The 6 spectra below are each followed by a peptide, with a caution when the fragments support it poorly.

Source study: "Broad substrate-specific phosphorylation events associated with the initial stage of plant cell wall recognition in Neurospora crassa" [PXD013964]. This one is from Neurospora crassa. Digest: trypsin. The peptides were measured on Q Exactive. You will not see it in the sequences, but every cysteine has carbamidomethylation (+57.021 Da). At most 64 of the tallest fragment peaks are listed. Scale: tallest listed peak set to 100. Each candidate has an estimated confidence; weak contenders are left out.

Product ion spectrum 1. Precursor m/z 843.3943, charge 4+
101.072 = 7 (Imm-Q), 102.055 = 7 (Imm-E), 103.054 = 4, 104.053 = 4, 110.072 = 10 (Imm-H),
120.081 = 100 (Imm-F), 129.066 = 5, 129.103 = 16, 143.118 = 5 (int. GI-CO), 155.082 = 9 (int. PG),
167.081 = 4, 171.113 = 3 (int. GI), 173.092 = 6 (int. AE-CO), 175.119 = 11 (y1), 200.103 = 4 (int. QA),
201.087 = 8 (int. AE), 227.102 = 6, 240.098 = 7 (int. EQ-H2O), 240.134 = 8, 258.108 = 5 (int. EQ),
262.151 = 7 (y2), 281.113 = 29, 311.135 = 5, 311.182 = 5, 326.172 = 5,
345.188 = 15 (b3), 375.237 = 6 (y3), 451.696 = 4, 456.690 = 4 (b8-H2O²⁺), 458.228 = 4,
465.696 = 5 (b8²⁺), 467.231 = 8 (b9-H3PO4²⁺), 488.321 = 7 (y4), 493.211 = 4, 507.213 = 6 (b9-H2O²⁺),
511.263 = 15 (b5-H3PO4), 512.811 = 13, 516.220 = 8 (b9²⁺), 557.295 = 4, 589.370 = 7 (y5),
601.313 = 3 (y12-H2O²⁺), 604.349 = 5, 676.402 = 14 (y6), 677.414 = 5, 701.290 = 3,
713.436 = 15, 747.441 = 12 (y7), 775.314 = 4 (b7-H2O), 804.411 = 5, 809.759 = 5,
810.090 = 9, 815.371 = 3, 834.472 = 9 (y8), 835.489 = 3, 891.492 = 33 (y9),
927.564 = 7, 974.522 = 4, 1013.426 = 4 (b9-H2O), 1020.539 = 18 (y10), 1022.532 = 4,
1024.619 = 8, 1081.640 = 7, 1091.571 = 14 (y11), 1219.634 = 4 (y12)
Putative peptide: TSRPS(ph)PSHTPFKS(ph)PSPGIEQAEGSASTLLSR as its M+1 isotope [55%]; else TSRPS(ph)PSHTPFKSPS(ph)PGIEQAEGSASTLLSR as its M+1 isotope [25%]; else TSRPS(ph)PS(ph)HTPFKSPSPGIEQAEGSASTLLSR as its M+1 isotope [5%]

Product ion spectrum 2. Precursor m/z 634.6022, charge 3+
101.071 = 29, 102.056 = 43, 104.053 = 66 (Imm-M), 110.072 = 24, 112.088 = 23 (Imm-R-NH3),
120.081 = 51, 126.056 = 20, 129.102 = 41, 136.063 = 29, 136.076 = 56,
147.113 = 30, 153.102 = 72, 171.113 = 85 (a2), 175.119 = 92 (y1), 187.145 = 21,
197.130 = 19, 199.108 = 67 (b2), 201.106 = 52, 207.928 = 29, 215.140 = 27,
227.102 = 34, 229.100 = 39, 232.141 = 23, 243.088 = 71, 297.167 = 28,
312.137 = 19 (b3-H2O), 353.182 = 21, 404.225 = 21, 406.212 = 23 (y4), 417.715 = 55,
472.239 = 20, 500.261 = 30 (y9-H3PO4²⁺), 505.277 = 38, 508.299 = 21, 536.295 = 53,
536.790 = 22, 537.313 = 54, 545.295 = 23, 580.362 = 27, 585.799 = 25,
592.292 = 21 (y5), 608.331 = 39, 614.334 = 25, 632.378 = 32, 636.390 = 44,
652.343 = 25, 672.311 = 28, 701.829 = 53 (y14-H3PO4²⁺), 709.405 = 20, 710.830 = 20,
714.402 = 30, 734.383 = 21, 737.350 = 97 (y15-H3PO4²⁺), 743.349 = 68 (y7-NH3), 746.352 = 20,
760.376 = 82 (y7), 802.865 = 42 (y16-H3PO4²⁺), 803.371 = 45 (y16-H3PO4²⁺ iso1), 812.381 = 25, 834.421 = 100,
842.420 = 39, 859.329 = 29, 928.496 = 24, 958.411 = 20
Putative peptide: TPMASGGSDRT(ph)PAWGSSR as its M+1 isotope [80%]; else TPMAS(ph)GGSDRTPAWGSSR as its M+1 isotope [5%]

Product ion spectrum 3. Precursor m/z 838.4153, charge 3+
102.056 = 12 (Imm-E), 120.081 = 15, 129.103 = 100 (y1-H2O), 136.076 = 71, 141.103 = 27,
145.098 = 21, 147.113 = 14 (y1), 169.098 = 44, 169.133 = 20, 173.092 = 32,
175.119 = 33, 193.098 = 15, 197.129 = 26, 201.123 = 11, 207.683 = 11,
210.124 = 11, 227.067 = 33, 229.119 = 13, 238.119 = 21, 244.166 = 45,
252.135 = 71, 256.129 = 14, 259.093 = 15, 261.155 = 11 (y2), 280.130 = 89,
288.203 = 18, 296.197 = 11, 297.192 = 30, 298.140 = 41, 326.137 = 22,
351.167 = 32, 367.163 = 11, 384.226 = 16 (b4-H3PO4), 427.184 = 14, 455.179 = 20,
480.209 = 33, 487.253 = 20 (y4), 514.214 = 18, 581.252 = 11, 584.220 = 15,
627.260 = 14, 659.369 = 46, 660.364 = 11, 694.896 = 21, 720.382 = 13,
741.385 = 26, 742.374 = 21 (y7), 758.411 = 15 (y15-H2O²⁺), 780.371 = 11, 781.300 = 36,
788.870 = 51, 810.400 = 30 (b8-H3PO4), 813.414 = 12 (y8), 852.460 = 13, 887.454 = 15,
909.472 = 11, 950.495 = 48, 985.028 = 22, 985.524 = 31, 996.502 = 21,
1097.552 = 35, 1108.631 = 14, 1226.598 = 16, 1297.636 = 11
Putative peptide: KTAT(ph)PAEEAEPAKPVVAPASPENK as its M+1 isotope [65%]; else KT(ph)ATPAEEAEPAKPVVAPASPENK as its M+1 isotope [10%]

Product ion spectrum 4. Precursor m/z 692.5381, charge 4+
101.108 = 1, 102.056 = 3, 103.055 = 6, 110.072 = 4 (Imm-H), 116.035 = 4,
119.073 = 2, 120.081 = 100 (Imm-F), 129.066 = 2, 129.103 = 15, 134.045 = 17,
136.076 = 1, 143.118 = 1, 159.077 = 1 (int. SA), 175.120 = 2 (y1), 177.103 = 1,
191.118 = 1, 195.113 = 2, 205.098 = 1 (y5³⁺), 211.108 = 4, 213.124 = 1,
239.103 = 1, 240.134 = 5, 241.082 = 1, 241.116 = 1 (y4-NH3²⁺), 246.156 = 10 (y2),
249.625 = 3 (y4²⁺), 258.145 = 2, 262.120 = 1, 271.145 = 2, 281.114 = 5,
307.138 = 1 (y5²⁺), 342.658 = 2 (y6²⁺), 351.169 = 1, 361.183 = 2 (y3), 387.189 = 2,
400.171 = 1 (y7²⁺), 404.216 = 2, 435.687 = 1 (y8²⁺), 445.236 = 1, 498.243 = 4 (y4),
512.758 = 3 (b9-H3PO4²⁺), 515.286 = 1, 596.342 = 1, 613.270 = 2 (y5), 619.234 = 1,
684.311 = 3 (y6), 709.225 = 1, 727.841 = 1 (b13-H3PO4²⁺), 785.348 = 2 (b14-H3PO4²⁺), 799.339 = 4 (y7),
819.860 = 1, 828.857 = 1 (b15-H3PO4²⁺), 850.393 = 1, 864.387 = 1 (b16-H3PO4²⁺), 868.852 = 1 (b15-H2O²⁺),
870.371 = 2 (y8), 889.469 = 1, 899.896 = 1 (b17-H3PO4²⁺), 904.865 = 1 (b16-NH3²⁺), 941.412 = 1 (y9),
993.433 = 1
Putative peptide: SSSFHRPRS(ph)PSMDDSAAADADHDAR as its M+1 isotope [50%]; else SS(ph)SFHRPRSPSMDDSAAADADHDAR as its M+1 isotope [15%]; else SSS(ph)FHRPRSPSMDDSAAADADHDAR as its M+1 isotope [15%]; else S(ph)SSFHRPRSPSMDDSAAADADHDAR as its M+1 isotope [10%]

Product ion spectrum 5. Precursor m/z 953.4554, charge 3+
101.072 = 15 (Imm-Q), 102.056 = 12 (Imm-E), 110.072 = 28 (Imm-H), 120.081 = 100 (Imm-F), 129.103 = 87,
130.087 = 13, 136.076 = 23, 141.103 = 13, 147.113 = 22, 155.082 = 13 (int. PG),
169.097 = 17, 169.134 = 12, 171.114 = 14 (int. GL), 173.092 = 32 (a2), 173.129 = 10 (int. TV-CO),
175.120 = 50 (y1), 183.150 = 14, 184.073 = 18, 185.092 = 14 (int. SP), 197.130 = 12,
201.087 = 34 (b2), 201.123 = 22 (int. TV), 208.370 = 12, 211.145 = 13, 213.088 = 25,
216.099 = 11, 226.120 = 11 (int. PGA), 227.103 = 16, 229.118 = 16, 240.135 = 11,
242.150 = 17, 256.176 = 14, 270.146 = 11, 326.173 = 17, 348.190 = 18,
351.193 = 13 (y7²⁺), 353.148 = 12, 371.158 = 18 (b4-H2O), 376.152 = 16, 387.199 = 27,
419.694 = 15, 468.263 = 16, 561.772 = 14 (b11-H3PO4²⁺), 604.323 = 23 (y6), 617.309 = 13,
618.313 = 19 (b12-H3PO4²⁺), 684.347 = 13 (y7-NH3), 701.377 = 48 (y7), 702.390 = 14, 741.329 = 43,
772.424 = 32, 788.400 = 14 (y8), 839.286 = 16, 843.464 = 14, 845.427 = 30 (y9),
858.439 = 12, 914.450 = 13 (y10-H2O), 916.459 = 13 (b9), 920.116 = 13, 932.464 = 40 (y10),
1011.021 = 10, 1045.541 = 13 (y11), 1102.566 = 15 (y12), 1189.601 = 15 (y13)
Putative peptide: AESTVSGQRHS(ph)ISFTSGLSGSPPGAGFR as its M+1 isotope [25%]; else AESTVS(ph)GQRHSISFTSGLSGSPPGAGFR as its M+1 isotope [25%]; else AEST(ph)VSGQRHSISFTSGLSGSPPGAGFR as its M+1 isotope [20%]; else AES(ph)TVSGQRHSISFTSGLSGSPPGAGFR as its M+1 isotope [15%]

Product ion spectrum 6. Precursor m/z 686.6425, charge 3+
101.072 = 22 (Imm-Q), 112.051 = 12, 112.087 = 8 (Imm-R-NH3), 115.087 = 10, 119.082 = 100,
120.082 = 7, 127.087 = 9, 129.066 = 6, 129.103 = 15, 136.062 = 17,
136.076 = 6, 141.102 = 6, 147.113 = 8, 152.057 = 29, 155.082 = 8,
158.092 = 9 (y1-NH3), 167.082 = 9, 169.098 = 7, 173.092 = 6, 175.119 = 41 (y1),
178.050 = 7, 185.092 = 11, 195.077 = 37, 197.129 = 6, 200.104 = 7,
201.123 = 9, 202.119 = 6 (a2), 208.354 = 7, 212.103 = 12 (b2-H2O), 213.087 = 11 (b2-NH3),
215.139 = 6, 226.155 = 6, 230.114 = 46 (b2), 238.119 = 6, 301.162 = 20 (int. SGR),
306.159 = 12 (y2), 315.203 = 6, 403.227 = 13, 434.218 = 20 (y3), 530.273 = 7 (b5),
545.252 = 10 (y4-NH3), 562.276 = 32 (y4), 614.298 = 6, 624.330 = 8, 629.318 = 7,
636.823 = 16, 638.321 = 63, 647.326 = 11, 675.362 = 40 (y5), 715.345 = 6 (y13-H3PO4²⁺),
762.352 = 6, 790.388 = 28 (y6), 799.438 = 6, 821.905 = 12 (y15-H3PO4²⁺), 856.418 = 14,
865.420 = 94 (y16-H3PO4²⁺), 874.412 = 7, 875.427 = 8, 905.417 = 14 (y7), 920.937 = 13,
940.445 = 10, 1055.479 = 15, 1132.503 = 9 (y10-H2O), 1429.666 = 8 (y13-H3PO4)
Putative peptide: TQSGRPS(ph)LGSTDDLQQMR as its M+1 isotope [55%]; else TQSGRPSLGS(ph)TDDLQQMR as its M+1 isotope [30%]; else TQSGRPSLGST(ph)DDLQQMR as its M+1 isotope [10%]